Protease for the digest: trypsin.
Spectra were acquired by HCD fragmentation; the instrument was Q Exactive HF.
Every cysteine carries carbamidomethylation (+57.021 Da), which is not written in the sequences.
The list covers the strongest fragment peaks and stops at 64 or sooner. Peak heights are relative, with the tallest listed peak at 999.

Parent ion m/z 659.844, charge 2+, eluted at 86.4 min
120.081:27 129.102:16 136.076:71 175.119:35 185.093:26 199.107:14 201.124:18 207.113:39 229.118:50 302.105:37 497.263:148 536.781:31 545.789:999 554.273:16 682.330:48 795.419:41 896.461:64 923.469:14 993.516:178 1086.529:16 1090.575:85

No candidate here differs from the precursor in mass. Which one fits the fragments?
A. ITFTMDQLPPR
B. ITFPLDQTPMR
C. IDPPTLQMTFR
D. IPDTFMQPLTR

Candidate C: IDPPTLQMTFR.

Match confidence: 99%
Assignments: y1 175.119, y4 554.273, y5 682.330, y6 795.419, y8 993.516, y8++ 497.263, y9 1090.575, y9++ 545.789, b2 229.118, b8 896.461, y9-H2O++ 536.781, a2 201.124, PT internal 199.107, imm F 120.081